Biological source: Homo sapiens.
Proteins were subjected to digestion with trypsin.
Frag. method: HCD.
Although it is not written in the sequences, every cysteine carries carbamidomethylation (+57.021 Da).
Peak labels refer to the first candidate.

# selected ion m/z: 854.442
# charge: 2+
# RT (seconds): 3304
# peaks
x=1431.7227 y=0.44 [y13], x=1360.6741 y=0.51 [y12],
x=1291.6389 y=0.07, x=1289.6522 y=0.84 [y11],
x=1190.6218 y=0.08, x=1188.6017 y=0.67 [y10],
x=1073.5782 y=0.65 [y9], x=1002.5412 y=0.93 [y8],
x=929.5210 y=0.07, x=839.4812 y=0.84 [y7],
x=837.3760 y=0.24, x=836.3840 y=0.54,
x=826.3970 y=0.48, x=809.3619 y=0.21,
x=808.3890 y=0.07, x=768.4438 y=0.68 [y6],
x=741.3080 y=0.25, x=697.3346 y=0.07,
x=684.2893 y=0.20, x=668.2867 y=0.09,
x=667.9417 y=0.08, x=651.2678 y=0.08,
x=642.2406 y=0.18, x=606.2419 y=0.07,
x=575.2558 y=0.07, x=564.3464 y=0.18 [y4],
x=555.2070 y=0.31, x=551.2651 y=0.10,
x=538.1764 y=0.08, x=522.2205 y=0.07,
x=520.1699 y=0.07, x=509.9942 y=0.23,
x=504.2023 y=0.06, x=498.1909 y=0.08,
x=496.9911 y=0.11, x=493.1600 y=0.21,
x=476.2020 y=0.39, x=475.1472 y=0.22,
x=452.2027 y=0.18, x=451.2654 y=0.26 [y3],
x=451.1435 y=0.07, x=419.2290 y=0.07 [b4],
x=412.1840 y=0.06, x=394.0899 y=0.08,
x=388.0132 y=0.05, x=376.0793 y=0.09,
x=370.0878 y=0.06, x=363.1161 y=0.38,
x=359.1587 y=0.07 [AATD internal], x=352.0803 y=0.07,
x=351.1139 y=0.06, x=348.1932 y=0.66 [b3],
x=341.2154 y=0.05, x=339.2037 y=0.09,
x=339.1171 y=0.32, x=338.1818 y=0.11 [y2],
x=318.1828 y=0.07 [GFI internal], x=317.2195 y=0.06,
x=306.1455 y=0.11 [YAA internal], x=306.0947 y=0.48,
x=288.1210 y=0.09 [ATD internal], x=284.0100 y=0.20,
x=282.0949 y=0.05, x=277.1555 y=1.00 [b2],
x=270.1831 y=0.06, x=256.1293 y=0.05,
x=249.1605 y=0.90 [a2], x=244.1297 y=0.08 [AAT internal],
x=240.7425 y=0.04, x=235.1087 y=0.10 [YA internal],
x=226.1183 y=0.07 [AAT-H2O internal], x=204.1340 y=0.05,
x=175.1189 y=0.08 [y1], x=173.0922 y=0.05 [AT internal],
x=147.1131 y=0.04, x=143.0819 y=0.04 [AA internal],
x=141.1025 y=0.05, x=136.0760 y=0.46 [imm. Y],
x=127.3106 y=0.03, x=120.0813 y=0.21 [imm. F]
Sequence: LYAATDAYAGFIIYR, high, 99%
Modifications: none
Formula: C82H118N18O22
Calculated monoisotopic mass: 1706.8668 Da
Protein: Bifunctional 3'-5' exonuclease/ATP-dependent helicase WRN (WRN, Q14191)
Taxon: Homo sapiens
Measured neutral mass: 1706.869 Da
Order taken from the database: L1-Y2, G10-F11